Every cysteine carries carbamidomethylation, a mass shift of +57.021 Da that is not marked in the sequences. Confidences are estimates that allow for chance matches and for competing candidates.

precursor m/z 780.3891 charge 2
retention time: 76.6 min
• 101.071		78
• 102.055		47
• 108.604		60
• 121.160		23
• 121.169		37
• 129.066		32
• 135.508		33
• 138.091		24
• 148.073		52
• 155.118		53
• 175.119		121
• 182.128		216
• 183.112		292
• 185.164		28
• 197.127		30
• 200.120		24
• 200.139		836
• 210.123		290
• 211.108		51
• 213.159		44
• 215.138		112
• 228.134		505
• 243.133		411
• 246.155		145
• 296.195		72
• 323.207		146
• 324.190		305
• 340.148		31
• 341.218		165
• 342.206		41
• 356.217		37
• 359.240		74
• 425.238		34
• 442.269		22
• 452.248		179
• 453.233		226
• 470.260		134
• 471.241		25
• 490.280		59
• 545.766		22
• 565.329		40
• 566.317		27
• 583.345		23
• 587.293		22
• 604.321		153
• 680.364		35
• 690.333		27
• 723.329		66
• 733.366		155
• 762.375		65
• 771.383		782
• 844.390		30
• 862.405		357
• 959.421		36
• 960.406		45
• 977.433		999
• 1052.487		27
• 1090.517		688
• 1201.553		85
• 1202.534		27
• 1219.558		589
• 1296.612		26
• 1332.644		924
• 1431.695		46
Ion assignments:
- a1, 101.071
- immonium E, 102.055
- y1, 175.119
- int VL-CO, 185.164
- a2, 200.139
- b2-H2O, 210.123
- b2-NH3, 211.108
- int VL, 213.159
- int LE-CO, 215.138
- b2, 228.134
- int LE, 243.133
- y2, 246.155
- b3-H2O, 323.207
- b3-NH3, 324.190
- b3, 341.218
- int LEI, 356.217
- y3, 359.240
- b4-H2O, 452.248
- b4-NH3, 453.233
- b4, 470.260
- int LEID, 471.241
- y4, 490.280
- y9++, 545.766
- b5-H2O, 565.329
- b5-NH3, 566.317
- b5, 583.345
- y5-NH3, 587.293
- y5, 604.321
- b6-H2O, 680.364
- y6, 733.366
- p-H2O++, 771.383
- y7-H2O, 844.390
- y7, 862.405
- y8-H2O, 959.421
- y8-NH3, 960.406
- y8, 977.433
- b9-H2O, 1052.487
- y9, 1090.517
- y10-NH3, 1202.534
- y10, 1219.558
- b11-H2O, 1296.612
- y11, 1332.644
Likeliest peptide: QVLEIDEENMIAR, 0.99
PTMs: none
Chemical formula: C65H110N18O24S
Calculated mass: 1558.7661 Da
Precursor mass error: -1.6 ppm
Explained intensity: 87%
Bonds covered: 11 of 12
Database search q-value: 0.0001
From protein: Delta(24)-sterol reductase (AXG93_3544s1030, A0A176VRE0)
Protein positions: 116-128
Species: Marchantia polymorpha
Precursor neutral mass: 1558.764 Da
Order not fixed by the main ion series: Q1-V2

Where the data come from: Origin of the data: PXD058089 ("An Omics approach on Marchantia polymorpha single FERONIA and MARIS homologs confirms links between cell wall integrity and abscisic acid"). Source organism: Marchantia polymorpha. Conditions of this sample: run type: fraction series; material: thallus with rhizoids; pooled conditions: Tak-1, Tak-2, Mpfer-1, Mpmri-1; extract: strong cation exchange fractionation; fraction: SCX fraction 5. Peptides were produced with trypsin as the protease. MS instrument: Q Exactive Plus | fragmentation: HCD.